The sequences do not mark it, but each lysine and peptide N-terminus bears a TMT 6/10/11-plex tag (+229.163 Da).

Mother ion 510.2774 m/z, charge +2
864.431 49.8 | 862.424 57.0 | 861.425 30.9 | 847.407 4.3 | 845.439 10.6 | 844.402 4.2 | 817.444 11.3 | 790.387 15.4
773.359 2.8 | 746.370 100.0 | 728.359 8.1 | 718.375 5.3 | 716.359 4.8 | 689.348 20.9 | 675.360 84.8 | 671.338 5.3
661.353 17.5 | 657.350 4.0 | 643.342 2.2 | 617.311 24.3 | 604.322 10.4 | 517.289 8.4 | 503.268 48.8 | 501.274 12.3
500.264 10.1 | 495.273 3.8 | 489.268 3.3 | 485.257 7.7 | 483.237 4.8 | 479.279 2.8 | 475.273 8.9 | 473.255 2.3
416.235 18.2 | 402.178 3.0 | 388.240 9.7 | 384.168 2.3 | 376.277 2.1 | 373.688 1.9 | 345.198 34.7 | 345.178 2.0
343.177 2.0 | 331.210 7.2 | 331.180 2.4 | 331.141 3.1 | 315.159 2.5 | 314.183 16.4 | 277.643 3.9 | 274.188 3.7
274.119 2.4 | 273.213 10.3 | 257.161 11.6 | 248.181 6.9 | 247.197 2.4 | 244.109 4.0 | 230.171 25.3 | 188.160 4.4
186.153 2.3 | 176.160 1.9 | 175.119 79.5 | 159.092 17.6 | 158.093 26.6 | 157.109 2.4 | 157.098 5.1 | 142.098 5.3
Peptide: DASWGVR
Assignment confidence: 0.99
Other contenders: none
Theoretical neutral mass: 1018.5399 Da
Error: +0.4 ppm
Intensity explained: 71%
Bond coverage: 6 of 6
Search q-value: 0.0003
Measured neutral mass: 1018.540 Da
Residues the ladder does not order: none
Annotated peaks: 157.098 [int GV] | 157.109 [y1-18] | 158.093 [y1-17] | 159.092 [immonium W] | 175.119 [y1] | 230.171 [whole tag] | 244.109 [int WG] | 257.161 [y2-17] | 274.119 [int SW] | 274.188 [y2] | 314.183 [y3-17] | 331.141 [int SWG] | 331.210 [y3] | 343.177 [int WGV] | 345.198 [b1] | 388.240 [a2] | 402.178 [int ASWG] | 416.235 [b2] | 475.273 [a3] | 485.257 [b3-18] | 500.264 [y4-17] | 501.274 [precursor-18(2+)] | 503.268 [b3] | 517.289 [y4] | 604.322 [y5] | 657.350 [y6-18] | 661.353 [a4] | 671.338 [b4-18] | 675.360 [y6] | 689.348 [b4] | 718.375 [a5] | 728.359 [b5-18] | 746.370 [b5] | 817.444 [a6] | 845.439 [b6]

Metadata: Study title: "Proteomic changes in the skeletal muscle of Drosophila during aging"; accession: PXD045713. The sample comes from Drosophila melanogaster. Experimental condition: run type: fraction series; strain: w1118; material: thorax (skeletal muscle), male; mixed conditions: age 1 week and 8 weeks; fraction: 15. The enzyme used for digestion was trypsin. Note that the data were acquired on Orbitrap Fusion with HCD fragmentation.